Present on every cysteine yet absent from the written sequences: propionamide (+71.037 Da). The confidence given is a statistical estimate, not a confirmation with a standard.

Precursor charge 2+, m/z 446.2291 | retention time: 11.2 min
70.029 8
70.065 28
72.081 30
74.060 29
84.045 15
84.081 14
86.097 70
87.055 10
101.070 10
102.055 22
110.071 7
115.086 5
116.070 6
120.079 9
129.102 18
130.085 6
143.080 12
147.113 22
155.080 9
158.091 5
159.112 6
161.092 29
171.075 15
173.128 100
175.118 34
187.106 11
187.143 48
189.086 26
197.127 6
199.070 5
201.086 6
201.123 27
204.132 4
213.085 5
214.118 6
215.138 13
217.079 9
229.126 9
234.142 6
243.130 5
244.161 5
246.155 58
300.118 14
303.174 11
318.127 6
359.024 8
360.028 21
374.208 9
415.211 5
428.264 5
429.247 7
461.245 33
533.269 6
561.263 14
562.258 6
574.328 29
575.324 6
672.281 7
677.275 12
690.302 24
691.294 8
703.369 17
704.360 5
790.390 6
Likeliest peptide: TSELSQAR
Conf.: firm
Runners-up: nothing close
PTMs: none | Error: -2.4 ppm | Share of listed intensity explained: 42% | Backbone bonds with an ion: 6 of 7 | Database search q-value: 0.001 | From protein: Ezrin (EZR, P31976) | Residues: 530-537 | Neutral mass: 890.444 Da | Order not fixed by the main ion series: T1-S2
Fragment annotation:
a1: 74.06
immonium E-18: 84.05
immonium L/I: 86.10
immonium Q: 101.07
immonium E: 102.06
y1-17: 158.09
a2: 161.09
b2-18: 171.08
y1: 175.12
b2: 189.09
y2-17: 229.13
y2: 246.16
b3-18: 300.12
b3: 318.13
y3: 374.21
y4: 461.25
y5: 574.33
y6: 703.37

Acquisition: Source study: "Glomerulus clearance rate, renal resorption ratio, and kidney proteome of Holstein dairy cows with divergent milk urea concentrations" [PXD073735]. Derived from Bos taurus. Experimental condition: strain: German Holstein; material: kidney cortex and medulla; medium: total mixed ration, 15% crude protein. Protease: trypsin. Data acquired on Q Exactive HF.